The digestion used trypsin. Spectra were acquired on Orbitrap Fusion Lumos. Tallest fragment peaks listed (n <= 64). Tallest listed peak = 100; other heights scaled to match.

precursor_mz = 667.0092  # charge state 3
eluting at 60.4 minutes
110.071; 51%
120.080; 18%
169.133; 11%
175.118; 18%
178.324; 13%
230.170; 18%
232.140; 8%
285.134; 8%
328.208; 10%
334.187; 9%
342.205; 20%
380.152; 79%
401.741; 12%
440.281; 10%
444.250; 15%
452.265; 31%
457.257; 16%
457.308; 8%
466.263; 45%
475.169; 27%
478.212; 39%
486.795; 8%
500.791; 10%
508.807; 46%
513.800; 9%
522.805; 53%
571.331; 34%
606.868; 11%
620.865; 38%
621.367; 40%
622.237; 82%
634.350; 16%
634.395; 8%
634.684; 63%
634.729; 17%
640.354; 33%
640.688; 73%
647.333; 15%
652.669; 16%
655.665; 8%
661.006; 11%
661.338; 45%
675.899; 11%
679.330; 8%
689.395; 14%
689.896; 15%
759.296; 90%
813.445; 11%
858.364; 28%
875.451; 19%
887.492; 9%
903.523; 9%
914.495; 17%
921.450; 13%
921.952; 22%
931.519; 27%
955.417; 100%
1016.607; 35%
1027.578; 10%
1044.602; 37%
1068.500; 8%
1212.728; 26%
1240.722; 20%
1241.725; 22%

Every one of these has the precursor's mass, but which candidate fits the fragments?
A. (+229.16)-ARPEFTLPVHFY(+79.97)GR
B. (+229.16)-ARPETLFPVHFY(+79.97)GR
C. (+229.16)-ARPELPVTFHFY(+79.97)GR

Choice A, (+229.16)-ARPEFTLPVHFY(+79.97)GR. Ion matches (b and y): 20 for A, 17 for B and 11 for C.

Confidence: 0.99
Explained peaks: 110.071 (H immonium), 120.080 (F immonium), 175.118 (y1), 230.170 (tag ion), 232.140 (y2), 285.134 (int HF), 334.187 (int PVH), 342.205 (b4 2+), 380.152 (y5 2+), 440.281 (b2-NH3), 457.257 (b6-H2O 2+), 457.308 (b2), 466.263 (b6 2+), 475.169 (y3), 478.212 (y7 2+), 513.800 (b7-H2O 2+), 522.805 (b7 2+), 571.331 (b8 2+), 620.865 (b9 2+), 621.367 (b9 2+ 13C), 622.237 (y4), 634.350 (prec-H3PO4 3+), 661.006 (prec-H2O 3+), 661.338 (prec-NH3 3+), 689.395 (b10 2+), 689.896 (b10 2+ 13C), 759.296 (y5), 813.445 (b5-NH3), 858.364 (y6), 903.523 (a6), 914.495 (b6-NH3), 931.519 (b6), 955.417 (y7), 1016.607 (a7), 1027.578 (b7-NH3), 1044.602 (b7), 1068.500 (y8), 1212.728 (a9), 1240.722 (b9), 1241.725 (b9 13C)